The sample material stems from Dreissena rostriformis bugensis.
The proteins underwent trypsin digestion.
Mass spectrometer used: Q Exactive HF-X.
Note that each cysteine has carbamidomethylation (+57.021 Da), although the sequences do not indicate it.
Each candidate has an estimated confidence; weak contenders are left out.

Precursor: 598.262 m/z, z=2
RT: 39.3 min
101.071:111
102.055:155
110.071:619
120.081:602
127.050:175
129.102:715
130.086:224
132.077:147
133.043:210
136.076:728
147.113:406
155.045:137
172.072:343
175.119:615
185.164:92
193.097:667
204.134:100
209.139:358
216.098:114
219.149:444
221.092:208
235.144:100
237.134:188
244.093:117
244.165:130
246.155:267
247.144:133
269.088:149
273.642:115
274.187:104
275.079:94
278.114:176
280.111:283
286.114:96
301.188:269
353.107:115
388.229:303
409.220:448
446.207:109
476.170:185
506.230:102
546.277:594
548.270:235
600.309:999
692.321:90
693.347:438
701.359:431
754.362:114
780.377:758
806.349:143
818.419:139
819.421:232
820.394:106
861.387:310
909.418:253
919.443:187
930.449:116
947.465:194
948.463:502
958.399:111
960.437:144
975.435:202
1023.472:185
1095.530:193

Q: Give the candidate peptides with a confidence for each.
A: GYNCTPDNVR, probability 0.99

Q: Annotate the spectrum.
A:
| m/z | ion |
|---|---|
| 175.119 | y1 |
| 274.187 | y2 |
| 388.229 | y3 |
| 600.309 | y5 |
| 701.359 | y6 |
| 861.387 | y7 |
| 975.435 | y8 |
| 221.092 | b2 |
| 958.399 | y8-NH3 |
| 193.097 | a2 |
| 133.043 | imm. C(cam) |
| 136.076 | imm. Y |

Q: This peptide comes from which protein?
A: Alanine--glyoxylate aminotransferase (DPMN_128970, A0A9D4H855, Dreissena polymorpha), residues 410 to 419.

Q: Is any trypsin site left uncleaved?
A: There are none.